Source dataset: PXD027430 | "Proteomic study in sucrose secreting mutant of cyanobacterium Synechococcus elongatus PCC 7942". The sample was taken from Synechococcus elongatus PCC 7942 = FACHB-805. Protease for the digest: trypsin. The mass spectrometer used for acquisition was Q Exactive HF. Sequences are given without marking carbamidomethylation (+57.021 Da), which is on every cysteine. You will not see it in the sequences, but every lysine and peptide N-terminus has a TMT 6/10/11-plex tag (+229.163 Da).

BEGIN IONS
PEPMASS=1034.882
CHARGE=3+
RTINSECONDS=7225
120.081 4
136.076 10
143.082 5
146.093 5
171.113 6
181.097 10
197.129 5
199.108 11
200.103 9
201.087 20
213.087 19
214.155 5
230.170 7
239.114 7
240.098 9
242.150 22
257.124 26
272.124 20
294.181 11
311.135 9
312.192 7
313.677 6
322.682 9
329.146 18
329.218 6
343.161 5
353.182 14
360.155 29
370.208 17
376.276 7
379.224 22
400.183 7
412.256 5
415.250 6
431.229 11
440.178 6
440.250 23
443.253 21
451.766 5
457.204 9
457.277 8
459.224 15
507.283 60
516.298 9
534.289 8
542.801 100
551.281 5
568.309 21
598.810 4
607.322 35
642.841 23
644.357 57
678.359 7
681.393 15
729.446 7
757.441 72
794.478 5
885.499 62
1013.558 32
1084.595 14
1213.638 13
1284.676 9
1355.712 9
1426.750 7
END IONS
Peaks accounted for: b2 415.250; b3 516.298; b4 644.357; b5 757.441; b6 885.499; b7 1013.558; b8 1084.595; b9 1213.638; b10 1284.676; b11 1355.712; b12 1426.750; y2-H2O 171.113; y4-H2O 412.256; a5 729.446; int(AAV) 242.150; int(AEA) 272.124; int(PTL-H2O) 294.181; int(QAE-H2O) 311.135; int(PTL) 312.192; int(QAE) 329.146; int(AEAA) 343.161; int(PDF) 360.155; int(QIQ) 370.208; int(QAEA) 400.183; int(PTLQ) 440.250; int(QQAE) 457.204; int(PDFV) 459.224; int(PTLQQ) 568.309; int(PTLQQL) 681.393; imm F 120.081; imm Y 136.076; tag ion 230.170
Top hit: GQTQIQQAEAAAVSYPDFVPTLQQLLG, 0.90
Modified residues: only the fixed ones | Explained intensity: 53% | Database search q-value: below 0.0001 | Organism: Synechococcus elongatus | Observed mass: 3101.624 Da | Residues the ladder does not order: G1-Q2, V13-G27